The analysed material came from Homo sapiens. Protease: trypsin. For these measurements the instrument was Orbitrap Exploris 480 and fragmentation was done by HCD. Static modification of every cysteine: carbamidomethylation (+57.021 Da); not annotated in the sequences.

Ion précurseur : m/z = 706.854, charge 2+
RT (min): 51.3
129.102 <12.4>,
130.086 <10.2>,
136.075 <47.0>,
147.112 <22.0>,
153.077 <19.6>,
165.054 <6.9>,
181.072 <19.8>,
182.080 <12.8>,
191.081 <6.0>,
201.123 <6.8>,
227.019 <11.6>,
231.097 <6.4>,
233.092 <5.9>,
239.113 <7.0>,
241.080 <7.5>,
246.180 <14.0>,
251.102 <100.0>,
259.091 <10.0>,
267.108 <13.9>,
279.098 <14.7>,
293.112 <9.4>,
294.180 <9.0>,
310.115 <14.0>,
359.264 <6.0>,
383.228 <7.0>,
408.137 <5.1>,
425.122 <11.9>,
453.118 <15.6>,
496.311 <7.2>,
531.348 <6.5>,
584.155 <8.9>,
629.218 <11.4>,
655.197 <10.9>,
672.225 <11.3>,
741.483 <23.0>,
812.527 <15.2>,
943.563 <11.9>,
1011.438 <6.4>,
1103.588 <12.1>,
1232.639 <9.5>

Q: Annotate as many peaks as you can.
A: y_1 at 147.112, y_2 at 246.180, y_3 at 359.264, y_5 at 531.348, y_7 at 741.483, y_8 at 812.527, y_9 at 943.563, y_10 at 1103.588, y_11 at 1232.639, b_1 at 181.072, b_2 at 310.115, b_5 at 672.225, y_1-H2O at 129.102, y_1-NH3 at 130.086, a_1 at 153.077, APLT internal at 383.228, PLTAL internal at 496.311

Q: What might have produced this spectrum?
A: (+43.01)-HECMAPLTALVK
ID confidence: 90%

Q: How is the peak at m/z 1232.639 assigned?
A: The peak at m/z 1232.639 is assigned to y_11, which represents the last 11 residues (ECMAPLTALVK), charge 1+.

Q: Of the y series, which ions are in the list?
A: y1, y2, y3, y5, y7, y8, y9, y10 and y11.

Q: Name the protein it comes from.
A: DNA-dependent protein kinase catalytic subunit (PRKDC, P78527), residues 2091 to 2102.